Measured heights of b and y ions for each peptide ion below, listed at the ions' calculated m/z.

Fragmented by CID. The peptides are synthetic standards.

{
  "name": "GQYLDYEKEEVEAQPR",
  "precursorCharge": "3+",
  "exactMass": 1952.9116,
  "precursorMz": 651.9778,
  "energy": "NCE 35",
  "mzs": [186.087, 236.137, 272.172, 300.659, 349.151, 350.193, 400.230, 414.714, 462.235, 471.267, 479.235, 499.235, 543.283, 563.756, 577.262, 600.310, 607.804, 628.278, 677.812, 689.336, 699.378, 740.325, 742.333, 746.849, 777.852, 803.391, 828.421, 841.881, 869.368, 884.923, 890.407, 957.464, 997.463, 1085.559, 1126.505, 1214.601, 1255.548, 1354.616, 1377.664, 1483.659, 1554.696],
  "intensities": [15, 2, 185, 19, 92, 84, 161, 13, 54, 331, 13, 6, 90, 35, 130, 530, 45, 288, 460, 182, 185, 31, 368, 442, 276, 501, 32, 441, 50, 1000, 13, 18, 21, 3, 23, 1, 61, 28, 1, 2, 2],
  "ann": ["b2", "y4++", "y2", "y5++", "b3", "y6++", "y3", "y7++", "b4", "y4", "y8++", "b8++", "y9++", "b9++", "b5", "y5", "y10++", "b10++", "b11++", "y11++", "y6", "b6", "b12++", "y12++", "b13++", "y13++", "y7", "b14++", "b7", "y14++", "b15++", "y8", "b8", "y9", "b9", "y10", "b10", "b11", "y11", "b12", "b13"]
}

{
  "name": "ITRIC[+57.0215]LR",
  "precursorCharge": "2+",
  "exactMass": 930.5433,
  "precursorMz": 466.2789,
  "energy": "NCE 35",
  "mzs": [175.119, 215.139, 281.163, 288.203, 322.681, 359.213, 371.240, 379.223, 409.737, 448.234, 484.324, 561.318, 644.355, 717.419, 757.439, 818.466],
  "intensities": [577, 139, 35, 114, 65, 320, 443, 43, 410, 631, 78, 1000, 396, 29, 990, 9],
  "ann": ["y1", "b2", "y4++", "y2", "b5++", "y5++", "b3", "b6++", "y6++", "y3", "b4", "y4", "b5", "y5", "b6", "y6"]
}

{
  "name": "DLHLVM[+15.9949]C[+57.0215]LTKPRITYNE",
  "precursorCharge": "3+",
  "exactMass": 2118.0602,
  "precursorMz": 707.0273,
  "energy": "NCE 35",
  "mzs": [229.118, 240.134, 262.103, 363.186, 366.177, 398.203, 425.167, 443.202, 479.261, 499.744, 510.777, 526.214, 550.267, 561.301, 578.330, 614.315, 617.843, 639.298, 662.841, 697.858, 725.365, 740.892, 771.376, 795.400, 797.434, 820.910, 847.958, 877.452, 885.396, 892.452, 929.489, 945.982, 986.511, 998.480, 1002.524, 1020.547, 1099.527, 1121.595, 1227.622, 1234.679, 1394.710, 1480.776, 1541.745],
  "intensities": [14, 3, 41, 9, 276, 15, 23, 42, 129, 28, 27, 32, 99, 75, 124, 42, 44, 29, 124, 319, 62, 33, 192, 32, 56, 706, 94, 1000, 73, 333, 324, 303, 534, 54, 17, 59, 57, 80, 14, 4, 4, 1, 1],
  "ann": ["b2", "b4++", "y2", "b6++", "b3", "y6++", "y3", "b7++", "b4", "b8++", "y8++", "y4", "b9++", "y9++", "b5", "b10++", "y10++", "y5", "b11++", "y11++", "b6", "b12++", "y12++", "y6", "b13++", "y13++", "b14++", "y14++", "b7", "y7", "b15++", "y15++", "b16++", "b8", "y16++", "y8", "b9", "y9", "b10", "y10", "y11", "b12", "y12"]
}

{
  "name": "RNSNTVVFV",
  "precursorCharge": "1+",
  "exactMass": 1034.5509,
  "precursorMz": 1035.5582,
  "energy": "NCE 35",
  "mzs": [358.183, 364.223, 463.292, 472.226, 573.274, 672.342, 678.382, 765.414, 771.411, 879.457, 918.479],
  "intensities": [32, 8, 24, 87, 178, 173, 31, 7, 406, 11, 1000],
  "ann": ["b3", "y3", "y4", "b4", "b5", "b6", "y6", "y7", "b7", "y8", "b8"]
}

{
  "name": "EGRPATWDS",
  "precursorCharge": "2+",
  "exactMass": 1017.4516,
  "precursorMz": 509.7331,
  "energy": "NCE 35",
  "mzs": [187.071, 221.077, 256.135, 343.172, 399.698, 407.156, 416.701, 445.212, 457.212, 508.204, 579.241, 612.310, 676.294, 798.389, 832.395, 889.416, 913.416],
  "intensities": [14, 238, 1, 227, 48, 272, 5, 4, 1000, 1, 5, 260, 292, 404, 11, 5, 106],
  "ann": ["b2", "y2", "b5++", "b3", "b7++", "y3", "y7++", "y8++", "b8++", "y4", "y5", "b6", "y6", "b7", "y7", "y8", "b8"]
}

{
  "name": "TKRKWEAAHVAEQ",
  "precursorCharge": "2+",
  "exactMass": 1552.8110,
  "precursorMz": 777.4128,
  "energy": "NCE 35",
  "mzs": [276.119, 347.156, 363.182, 386.251, 446.225, 486.275, 514.346, 520.743, 554.804, 583.283, 604.338, 639.857, 654.321, 662.841, 700.425, 704.378, 725.358, 726.889, 829.468, 854.400, 900.505, 971.542, 1040.480, 1108.601, 1168.575, 1207.669, 1278.707, 1324.676, 1407.749],
  "intensities": [9, 16, 1, 11, 31, 3, 30, 1, 91, 101, 625, 394, 72, 42, 32, 1000, 80, 29, 121, 25, 95, 178, 32, 121, 32, 84, 28, 12, 9],
  "ann": ["y2", "y3", "y7++", "b3", "y4", "b8++", "b4", "y9++", "b9++", "y5", "b10++", "b11++", "y6", "y11++", "b5", "b12++", "y7", "y12++", "b6", "y8", "b7", "b8", "y9", "b9", "y10", "b10", "b11", "y11", "b12"]
}

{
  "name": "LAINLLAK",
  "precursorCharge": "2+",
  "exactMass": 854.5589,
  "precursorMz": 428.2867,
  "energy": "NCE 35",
  "mzs": [147.113, 185.128, 218.150, 298.213, 331.234, 336.226, 371.745, 412.255, 444.318, 525.340, 558.361, 638.424, 671.445, 709.461, 742.482],
  "intensities": [17, 299, 68, 31, 32, 63, 8, 20, 31, 25, 194, 52, 1000, 26, 148],
  "ann": ["y1", "b2", "y2", "b3", "y3", "y6++", "y7++", "b4", "y4", "b5", "y5", "b6", "y6", "b7", "y7"]
}

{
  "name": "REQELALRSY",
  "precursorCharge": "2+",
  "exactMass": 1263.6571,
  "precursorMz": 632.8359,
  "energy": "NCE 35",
  "mzs": [182.081, 269.113, 286.151, 305.171, 328.672, 361.713, 364.190, 414.210, 420.732, 425.214, 426.235, 490.264, 498.783, 538.298, 542.299, 543.252, 554.785, 609.336, 656.336, 722.420, 727.373, 840.457, 851.462, 979.521, 996.559, 1083.591, 1108.563],
  "intensities": [26, 162, 98, 8, 18, 4, 17, 59, 24, 52, 19, 153, 741, 55, 538, 1000, 4, 120, 214, 448, 433, 354, 57, 385, 4, 13, 148],
  "ann": ["y1", "y2", "b2", "y5++", "b5++", "y6++", "b6++", "b3", "b7++", "y3", "y7++", "y8++", "b8++", "y4", "b9++", "b4", "y9++", "y5", "b5", "y6", "b6", "b7", "y7", "y8", "b8", "b9", "y9"]
}

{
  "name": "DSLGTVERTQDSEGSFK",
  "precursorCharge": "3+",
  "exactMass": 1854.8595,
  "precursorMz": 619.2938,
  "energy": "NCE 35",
  "mzs": [191.110, 203.066, 284.142, 294.181, 316.150, 327.658, 373.172, 381.213, 385.172, 429.719, 438.235, 449.201, 474.219, 480.243, 499.725, 544.273, 567.277, 573.288, 577.775, 601.786, 642.297, 645.302, 654.309, 691.831, 702.330, 709.823, 738.334, 742.355, 769.336, 770.866, 781.850, 827.408, 855.384, 858.432, 870.924, 897.395, 959.479, 998.443, 1087.538, 1154.544, 1202.565, 1418.639],
  "intensities": [1, 24, 1, 10, 28, 3, 32, 3, 1, 11, 23, 5, 35, 20, 5, 39, 8, 37, 44, 65, 174, 5, 32, 275, 14, 11, 6, 228, 69, 1000, 5, 216, 10, 5, 3, 16, 3, 12, 1, 1, 1, 1],
  "ann": ["y3++", "b2", "y5++", "y2", "b3", "y6++", "b4", "y3", "y7++", "b8++", "y4", "y8++", "b5", "b9++", "y9++", "b10++", "y5", "b6", "y10++", "b11++", "y11++", "b12++", "y6", "y12++", "b7", "b13++", "b14++", "y13++", "y7", "y14++", "b15++", "y15++", "b16++", "b8", "y16++", "y8", "b9", "y9", "b10", "y10", "b11", "b13"]
}

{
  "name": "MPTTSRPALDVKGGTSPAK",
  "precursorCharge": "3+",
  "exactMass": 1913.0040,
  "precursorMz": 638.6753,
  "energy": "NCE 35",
  "mzs": [218.150, 229.101, 252.145, 309.166, 315.203, 330.148, 373.214, 386.195, 402.235, 422.748, 431.196, 478.255, 480.261, 503.282, 518.228, 535.769, 560.304, 572.322, 585.303, 617.325, 620.848, 649.350, 674.329, 677.861, 698.899, 706.372, 742.415, 745.420, 756.896, 771.382, 792.939, 800.412, 842.419, 844.489, 848.938, 884.457, 891.989, 955.503, 959.516, 1070.530, 1072.600, 1143.637, 1169.598, 1240.690, 1297.693],
  "intensities": [7, 20, 10, 14, 53, 31, 76, 16, 26, 534, 26, 32, 33, 38, 55, 99, 119, 90, 141, 1000, 669, 32, 81, 50, 61, 43, 62, 96, 70, 84, 175, 78, 86, 187, 55, 233, 546, 33, 16, 298, 58, 1, 87, 1, 3],
  "ann": ["y2", "b2", "y5++", "y7++", "y3", "b3", "y8++", "b7++", "y4", "y9++", "b4", "b9++", "y10++", "y5", "b5", "b10++", "y6", "y12++", "b11++", "y7", "y13++", "b12++", "b6", "b13++", "y14++", "b14++", "y15++", "y8", "b15++", "b7", "y16++", "b16++", "b8", "y9", "b17++", "b18++", "y18++", "b9", "y10", "b10", "y11", "y12", "b11", "y13", "b12"]
}